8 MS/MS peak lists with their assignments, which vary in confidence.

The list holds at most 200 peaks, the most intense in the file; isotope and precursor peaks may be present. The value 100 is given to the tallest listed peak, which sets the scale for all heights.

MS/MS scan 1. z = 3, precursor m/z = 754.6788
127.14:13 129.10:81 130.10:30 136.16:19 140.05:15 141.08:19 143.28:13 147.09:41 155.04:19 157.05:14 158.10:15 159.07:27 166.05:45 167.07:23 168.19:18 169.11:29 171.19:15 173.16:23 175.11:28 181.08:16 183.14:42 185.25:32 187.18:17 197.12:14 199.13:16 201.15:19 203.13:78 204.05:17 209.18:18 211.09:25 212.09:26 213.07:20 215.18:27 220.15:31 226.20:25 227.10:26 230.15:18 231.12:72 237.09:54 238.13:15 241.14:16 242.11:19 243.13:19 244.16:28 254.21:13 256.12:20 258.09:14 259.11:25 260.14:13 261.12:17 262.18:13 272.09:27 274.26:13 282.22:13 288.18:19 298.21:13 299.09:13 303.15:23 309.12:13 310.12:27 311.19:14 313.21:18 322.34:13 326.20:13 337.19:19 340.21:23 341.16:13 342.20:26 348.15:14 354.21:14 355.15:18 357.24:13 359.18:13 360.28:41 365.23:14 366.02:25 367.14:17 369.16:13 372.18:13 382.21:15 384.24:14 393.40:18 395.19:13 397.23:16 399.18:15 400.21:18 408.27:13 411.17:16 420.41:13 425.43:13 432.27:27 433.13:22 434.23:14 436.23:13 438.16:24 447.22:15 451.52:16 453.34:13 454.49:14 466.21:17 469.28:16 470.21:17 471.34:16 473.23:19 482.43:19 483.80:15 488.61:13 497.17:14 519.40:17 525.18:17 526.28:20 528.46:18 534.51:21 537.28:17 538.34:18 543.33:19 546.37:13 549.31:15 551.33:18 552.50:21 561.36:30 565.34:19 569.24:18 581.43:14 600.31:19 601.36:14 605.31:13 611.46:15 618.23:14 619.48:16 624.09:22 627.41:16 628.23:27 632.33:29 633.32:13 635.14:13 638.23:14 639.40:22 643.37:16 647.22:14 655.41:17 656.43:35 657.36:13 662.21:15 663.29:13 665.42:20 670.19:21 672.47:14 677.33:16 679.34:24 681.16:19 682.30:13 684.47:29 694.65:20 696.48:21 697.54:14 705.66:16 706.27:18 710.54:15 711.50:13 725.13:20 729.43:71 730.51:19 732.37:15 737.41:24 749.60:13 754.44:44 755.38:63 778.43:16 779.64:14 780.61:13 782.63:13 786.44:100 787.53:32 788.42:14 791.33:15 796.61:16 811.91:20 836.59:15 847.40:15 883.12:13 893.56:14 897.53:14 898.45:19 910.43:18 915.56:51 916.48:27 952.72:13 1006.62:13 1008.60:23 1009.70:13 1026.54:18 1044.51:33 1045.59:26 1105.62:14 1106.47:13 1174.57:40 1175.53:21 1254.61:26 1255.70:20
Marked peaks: 175.11: y1, 203.13: a2, 231.12: b2, 303.15: y3, 342.20: b3-H2O, 360.28: b3, 432.27: y4, 473.23: b4, 561.36: y5, 632.33: y6, 633.32: y6 M+1, 729.43: y7, 730.51: y7 M+1, 786.44: y8, 787.53: y8 M+1, 915.56: y9, 916.48: y9 M+1, 1044.51: y10 or b19++, 1105.62: b9, 1254.61: y12, 1255.70: y12 M+1
Top candidate: TEEIKT[+79.9663]PEPLEEGPAEEAGR
Match probability: 99%
Calculated mass: 2261.0101 Da

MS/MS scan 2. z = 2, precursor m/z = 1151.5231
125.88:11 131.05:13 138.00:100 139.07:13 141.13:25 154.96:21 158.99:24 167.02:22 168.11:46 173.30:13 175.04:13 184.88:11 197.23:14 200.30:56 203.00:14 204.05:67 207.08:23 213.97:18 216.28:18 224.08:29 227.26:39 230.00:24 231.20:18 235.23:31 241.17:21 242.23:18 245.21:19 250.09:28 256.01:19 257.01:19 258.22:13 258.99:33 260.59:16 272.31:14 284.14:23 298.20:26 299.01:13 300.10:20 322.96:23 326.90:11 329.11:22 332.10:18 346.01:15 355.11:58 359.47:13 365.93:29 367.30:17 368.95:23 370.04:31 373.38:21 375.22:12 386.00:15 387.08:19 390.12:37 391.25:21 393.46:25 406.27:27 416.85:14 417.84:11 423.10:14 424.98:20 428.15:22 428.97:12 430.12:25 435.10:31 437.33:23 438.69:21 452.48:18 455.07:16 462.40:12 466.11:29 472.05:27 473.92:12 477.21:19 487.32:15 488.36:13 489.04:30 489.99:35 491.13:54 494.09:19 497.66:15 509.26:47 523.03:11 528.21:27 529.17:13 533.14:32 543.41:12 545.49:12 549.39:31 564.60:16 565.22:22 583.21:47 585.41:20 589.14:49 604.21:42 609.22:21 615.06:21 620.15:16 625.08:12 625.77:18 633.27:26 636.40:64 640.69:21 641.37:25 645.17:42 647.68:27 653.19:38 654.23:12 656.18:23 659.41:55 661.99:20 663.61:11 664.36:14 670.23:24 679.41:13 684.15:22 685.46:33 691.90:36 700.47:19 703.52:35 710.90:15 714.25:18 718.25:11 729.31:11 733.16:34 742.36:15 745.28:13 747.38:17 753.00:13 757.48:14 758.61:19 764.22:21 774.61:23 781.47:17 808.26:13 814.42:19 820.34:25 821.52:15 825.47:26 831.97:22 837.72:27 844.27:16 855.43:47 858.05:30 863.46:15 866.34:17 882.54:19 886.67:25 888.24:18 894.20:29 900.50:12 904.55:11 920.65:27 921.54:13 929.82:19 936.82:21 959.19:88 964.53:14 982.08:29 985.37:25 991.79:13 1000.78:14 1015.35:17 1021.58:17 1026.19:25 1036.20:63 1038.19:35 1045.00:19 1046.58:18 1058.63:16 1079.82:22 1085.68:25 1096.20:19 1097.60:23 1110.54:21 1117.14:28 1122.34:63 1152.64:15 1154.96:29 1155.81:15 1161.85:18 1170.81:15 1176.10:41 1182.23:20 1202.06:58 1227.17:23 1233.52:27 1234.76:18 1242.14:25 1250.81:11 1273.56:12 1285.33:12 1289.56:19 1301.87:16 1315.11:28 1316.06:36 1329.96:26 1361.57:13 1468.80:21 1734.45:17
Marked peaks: none made
Top candidate: not identified

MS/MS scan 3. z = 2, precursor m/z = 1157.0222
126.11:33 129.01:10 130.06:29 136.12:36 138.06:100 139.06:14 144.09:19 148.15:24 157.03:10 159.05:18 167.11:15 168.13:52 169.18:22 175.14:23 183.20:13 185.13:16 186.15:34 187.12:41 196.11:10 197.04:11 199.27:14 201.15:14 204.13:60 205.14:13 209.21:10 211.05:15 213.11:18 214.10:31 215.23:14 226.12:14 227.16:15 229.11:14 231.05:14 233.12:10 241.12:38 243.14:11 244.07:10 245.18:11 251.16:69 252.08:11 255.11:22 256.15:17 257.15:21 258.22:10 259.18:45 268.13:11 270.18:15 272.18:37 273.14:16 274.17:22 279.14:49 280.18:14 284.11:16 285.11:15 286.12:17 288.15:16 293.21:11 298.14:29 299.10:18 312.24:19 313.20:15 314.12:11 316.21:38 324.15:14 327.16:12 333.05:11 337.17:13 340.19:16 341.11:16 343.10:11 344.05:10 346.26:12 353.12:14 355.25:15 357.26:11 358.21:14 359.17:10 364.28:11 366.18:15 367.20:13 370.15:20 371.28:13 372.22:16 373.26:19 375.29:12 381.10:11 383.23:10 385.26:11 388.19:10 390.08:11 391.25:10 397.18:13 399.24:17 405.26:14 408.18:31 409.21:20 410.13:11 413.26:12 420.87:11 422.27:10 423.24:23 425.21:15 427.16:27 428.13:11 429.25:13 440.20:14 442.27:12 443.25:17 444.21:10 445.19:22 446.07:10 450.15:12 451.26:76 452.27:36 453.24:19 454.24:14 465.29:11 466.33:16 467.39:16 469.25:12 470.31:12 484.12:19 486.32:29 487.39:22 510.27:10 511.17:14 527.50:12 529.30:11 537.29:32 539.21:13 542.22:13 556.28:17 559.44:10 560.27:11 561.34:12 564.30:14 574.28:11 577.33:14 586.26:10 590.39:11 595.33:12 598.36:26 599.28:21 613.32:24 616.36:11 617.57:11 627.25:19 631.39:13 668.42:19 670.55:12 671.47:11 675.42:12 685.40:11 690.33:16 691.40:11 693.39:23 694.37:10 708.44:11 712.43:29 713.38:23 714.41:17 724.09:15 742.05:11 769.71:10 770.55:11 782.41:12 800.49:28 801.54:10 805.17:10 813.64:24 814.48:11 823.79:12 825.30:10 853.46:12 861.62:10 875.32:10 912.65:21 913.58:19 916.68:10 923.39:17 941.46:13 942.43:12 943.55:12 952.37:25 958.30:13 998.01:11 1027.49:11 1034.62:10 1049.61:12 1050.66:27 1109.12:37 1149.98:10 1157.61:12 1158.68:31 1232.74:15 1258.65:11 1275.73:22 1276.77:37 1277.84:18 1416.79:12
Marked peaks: none made
Top candidate: unidentified

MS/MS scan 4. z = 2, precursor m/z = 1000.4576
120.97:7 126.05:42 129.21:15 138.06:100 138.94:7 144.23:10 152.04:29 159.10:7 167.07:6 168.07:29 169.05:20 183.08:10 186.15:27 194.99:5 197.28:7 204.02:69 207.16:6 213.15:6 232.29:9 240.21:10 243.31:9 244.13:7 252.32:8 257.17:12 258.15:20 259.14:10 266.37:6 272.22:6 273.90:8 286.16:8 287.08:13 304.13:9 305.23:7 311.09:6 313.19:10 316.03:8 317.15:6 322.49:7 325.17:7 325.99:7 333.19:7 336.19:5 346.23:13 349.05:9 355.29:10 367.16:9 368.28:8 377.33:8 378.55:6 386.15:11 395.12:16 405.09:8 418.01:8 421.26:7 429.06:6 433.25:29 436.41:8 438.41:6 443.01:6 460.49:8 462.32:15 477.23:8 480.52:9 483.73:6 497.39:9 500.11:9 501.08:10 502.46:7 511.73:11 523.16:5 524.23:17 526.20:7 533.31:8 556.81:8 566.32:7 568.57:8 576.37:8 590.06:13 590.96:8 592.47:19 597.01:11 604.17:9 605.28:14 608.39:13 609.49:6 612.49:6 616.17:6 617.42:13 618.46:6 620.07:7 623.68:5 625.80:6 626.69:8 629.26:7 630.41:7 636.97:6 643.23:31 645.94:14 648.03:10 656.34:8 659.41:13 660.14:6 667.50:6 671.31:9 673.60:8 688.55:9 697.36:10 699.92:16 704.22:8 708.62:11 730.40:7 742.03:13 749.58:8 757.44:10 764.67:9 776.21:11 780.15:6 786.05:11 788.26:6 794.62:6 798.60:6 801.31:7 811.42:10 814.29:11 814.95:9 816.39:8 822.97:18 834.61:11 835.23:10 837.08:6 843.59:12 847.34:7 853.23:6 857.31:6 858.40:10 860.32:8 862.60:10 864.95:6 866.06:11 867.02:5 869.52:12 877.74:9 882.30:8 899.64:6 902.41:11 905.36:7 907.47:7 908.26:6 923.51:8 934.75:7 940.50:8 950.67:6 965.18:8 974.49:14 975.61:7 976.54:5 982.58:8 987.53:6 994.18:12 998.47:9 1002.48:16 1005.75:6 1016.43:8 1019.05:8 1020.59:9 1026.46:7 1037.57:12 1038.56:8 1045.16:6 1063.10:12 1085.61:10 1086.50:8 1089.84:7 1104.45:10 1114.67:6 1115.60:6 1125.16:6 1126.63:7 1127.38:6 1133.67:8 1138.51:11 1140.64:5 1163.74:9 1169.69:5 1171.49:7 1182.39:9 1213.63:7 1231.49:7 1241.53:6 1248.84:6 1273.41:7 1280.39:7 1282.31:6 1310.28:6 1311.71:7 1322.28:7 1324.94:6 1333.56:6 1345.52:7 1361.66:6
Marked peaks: 257.17: y2-H2O, 258.15: b3-H3PO4 or y2-NH3, 346.23: y3, 355.29: b4-H3PO4, 433.25: y4, 643.23: y6, 822.97: y16++, 869.52: y8, 923.51: y9-NH3, 940.50: y9, 1037.57: y10, 1038.56: y10 M+1, 1138.51: y11
Top candidate: S[+79.9663]STPSHGQTPAPEPISAQK
Match probability: 60%
Alternative assignments: SST[+79.9663]PSHGQTPAPEPISAQK, 15%; SSTPSHGQT[+79.9663]PAPEPISAQK, 10%; SSTPS[+79.9663]HGQTPAPEPISAQK, 5%
Positional isomers that this scan does not fully resolve.

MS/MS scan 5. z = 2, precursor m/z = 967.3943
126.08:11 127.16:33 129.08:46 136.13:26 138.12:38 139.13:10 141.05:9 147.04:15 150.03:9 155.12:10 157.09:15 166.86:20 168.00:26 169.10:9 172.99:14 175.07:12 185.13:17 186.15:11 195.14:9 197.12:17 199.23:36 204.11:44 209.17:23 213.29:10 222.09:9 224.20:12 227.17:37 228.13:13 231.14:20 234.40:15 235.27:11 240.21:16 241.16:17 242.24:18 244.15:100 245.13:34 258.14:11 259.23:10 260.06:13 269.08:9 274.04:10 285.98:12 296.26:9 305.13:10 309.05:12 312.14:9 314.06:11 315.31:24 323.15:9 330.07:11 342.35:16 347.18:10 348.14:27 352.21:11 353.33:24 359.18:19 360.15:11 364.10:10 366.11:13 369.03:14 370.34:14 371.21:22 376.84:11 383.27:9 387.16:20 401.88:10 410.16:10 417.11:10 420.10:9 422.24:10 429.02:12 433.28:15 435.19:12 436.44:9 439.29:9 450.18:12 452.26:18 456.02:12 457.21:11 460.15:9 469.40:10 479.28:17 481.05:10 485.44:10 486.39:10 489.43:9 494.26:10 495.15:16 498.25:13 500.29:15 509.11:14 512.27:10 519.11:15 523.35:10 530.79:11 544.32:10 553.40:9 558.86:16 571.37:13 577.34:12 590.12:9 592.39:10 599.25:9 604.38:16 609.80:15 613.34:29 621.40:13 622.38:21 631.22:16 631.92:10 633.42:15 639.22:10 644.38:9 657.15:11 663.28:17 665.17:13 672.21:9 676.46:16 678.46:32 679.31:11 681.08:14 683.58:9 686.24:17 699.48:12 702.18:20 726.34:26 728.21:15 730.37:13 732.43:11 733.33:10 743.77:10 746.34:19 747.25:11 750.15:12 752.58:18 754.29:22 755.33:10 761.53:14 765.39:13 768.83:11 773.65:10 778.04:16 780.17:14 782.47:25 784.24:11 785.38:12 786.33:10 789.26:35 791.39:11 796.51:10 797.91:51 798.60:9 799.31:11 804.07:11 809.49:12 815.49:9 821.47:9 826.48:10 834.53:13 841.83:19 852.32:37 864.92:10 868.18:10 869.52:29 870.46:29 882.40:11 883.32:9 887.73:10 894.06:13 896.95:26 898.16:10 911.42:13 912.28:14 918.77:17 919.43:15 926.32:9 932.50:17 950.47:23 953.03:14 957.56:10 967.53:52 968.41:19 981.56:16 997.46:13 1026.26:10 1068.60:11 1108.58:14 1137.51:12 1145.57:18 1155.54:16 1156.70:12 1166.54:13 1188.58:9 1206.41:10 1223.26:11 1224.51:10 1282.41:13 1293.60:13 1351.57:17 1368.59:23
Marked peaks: 127.16: a2, 129.08: y1-H2O, 147.04: y1, 155.12: b2, 224.20: b3-H2O, 227.17: y2-NH3, 242.24: b3, 244.15: y2, 315.31: y3, 450.18: b5-H2O, 452.26: y4, 678.46: y6, 679.31: y6 M+1, 765.39: y7, 797.91: y16-H3PO4++, 852.32: y8, 981.56: y9, 1068.60: y10, 1155.54: y11, 1156.70: y11 M+1, 1368.59: y14-H3PO4
Top candidate: GPSPEGSS[+79.9663]SSESSPEHAPK
Match probability: 40%
Alternative assignments: GPSPEGS[+79.9663]SSSESSPEHAPK, 25%; GPS[+79.9663]PEGSSSSESSPEHAPK, 15%; GPSPEGSSSS[+79.9663]ESSPEHAPK, 10%
Positional isomers that this scan does not fully resolve.

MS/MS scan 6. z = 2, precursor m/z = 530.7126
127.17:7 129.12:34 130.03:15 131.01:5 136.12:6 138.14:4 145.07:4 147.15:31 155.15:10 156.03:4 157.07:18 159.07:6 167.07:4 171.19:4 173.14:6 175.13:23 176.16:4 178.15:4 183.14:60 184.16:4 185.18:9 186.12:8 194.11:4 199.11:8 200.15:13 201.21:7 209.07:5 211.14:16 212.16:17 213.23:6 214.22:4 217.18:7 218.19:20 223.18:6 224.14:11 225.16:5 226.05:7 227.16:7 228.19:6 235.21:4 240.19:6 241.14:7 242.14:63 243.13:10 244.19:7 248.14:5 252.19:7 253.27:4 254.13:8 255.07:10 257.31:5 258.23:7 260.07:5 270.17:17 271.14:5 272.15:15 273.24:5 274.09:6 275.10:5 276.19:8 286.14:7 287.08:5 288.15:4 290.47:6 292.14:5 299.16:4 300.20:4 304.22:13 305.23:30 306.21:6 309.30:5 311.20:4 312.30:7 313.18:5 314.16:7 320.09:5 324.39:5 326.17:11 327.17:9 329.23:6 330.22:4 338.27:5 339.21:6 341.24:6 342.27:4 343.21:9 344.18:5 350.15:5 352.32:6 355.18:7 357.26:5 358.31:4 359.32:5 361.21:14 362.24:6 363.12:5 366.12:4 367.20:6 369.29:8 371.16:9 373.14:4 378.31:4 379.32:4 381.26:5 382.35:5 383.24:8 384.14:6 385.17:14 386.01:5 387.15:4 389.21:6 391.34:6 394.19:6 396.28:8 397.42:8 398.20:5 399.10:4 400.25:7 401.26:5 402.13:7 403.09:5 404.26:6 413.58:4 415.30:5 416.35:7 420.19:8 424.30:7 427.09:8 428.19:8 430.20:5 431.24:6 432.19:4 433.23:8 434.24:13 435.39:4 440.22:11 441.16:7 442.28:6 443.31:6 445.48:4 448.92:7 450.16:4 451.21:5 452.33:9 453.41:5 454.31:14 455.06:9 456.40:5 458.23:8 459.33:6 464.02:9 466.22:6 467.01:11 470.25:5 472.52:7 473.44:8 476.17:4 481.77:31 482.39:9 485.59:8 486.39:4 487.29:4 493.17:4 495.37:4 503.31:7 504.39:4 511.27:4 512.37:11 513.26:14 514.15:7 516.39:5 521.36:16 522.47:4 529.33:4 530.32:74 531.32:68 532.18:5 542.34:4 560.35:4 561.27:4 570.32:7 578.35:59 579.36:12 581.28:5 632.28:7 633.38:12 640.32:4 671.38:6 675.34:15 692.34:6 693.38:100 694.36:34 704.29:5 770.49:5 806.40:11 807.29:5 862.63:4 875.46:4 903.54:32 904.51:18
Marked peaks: 129.12: y1-H2O, 147.15: y1, 157.07: b2-H3PO4, 200.15: y2-H2O, 218.19: y2, 255.07: b2, 270.17: b3-H3PO4, 305.23: y3, 350.15: b3-H2O, 385.17: b4-H3PO4, 386.01: b4-H3PO4 M+1, 434.24: y4, 435.39: y4 M+1, 481.77: parent-H3PO4++, 521.36: y5, 522.47: y5 M+1, 578.35: y6, 579.36: y6 M+1, 675.34: y7-H2O, 693.38: y7, 694.36: y7 M+1, 806.40: y8, 807.29: y8 M+1, 875.46: y9-H3PO4
Top candidate: SS[+79.9663]LDGSESAK
Match probability: 60%
Alternative assignments: S[+79.9663]SLDGSESAK, 40%
Positional isomers that this scan does not fully resolve.

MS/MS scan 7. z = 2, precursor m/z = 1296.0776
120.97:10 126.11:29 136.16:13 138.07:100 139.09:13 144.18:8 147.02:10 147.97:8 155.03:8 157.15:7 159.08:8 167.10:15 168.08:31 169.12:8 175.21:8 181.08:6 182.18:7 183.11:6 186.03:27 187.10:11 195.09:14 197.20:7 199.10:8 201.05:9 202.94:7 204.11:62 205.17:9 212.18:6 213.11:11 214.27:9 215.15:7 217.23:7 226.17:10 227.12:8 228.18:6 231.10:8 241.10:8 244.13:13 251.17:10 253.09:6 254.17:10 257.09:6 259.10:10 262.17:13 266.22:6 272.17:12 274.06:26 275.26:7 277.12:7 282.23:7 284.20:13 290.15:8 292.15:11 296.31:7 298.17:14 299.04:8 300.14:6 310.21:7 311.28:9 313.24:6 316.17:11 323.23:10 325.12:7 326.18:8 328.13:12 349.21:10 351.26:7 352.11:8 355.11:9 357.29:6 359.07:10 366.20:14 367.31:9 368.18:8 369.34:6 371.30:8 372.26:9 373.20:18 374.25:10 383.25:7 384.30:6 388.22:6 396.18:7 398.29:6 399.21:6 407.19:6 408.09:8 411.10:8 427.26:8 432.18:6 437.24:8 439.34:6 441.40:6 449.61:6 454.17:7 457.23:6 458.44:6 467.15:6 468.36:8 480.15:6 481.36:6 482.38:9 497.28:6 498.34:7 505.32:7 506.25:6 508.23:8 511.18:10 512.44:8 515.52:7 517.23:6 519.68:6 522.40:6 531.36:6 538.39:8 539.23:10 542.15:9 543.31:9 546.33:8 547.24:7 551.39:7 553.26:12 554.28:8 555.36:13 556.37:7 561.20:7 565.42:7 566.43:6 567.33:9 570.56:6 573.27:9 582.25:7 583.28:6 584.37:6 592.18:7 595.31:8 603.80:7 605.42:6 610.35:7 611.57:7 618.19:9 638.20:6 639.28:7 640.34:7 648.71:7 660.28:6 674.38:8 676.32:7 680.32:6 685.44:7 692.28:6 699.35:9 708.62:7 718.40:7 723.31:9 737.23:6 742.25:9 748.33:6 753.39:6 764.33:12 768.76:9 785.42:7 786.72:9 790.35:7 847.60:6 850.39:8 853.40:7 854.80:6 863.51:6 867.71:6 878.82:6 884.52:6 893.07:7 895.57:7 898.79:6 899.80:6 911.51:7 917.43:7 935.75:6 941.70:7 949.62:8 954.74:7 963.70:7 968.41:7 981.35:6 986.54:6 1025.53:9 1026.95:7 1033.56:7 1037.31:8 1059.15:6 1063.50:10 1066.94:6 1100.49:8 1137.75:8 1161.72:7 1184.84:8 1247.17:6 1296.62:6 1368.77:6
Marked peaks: none made
Top candidate: no confident match

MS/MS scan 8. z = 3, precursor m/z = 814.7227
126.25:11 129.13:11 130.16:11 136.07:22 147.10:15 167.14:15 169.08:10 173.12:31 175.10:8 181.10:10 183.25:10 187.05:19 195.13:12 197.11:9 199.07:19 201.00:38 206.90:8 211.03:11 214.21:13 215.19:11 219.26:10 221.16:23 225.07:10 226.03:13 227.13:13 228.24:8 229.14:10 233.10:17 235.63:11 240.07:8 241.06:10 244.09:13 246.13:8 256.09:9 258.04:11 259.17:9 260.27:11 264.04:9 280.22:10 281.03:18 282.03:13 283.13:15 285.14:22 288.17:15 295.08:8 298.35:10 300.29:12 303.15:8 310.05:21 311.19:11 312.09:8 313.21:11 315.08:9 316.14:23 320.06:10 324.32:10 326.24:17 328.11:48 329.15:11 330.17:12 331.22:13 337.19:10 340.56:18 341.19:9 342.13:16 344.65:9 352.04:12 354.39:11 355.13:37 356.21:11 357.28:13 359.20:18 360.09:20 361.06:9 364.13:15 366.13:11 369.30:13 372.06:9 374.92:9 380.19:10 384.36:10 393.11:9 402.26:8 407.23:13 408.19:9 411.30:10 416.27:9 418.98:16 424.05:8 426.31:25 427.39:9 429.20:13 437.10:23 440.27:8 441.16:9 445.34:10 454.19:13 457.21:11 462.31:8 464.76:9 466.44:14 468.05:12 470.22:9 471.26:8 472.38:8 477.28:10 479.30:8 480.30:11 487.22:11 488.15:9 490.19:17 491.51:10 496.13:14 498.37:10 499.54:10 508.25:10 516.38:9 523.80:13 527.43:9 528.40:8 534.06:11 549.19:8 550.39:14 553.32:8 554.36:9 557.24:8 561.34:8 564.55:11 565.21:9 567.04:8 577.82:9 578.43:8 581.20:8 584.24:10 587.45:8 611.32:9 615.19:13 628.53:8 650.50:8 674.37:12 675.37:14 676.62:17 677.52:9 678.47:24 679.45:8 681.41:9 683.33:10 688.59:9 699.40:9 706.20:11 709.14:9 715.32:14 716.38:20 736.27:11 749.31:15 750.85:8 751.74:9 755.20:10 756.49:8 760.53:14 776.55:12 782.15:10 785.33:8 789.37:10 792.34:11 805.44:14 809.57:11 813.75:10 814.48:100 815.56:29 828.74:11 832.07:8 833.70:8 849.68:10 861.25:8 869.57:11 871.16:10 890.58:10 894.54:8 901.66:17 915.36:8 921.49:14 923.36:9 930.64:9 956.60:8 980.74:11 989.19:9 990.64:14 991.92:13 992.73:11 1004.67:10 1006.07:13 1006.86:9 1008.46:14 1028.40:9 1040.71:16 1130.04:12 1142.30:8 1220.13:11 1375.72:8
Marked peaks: none made
Top candidate: no confident match

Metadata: Biological source: Mus musculus. What were the spectra measured on? Orbitrap Fusion Lumos. The fragment scans are low resolution (about ±0.5 m/z).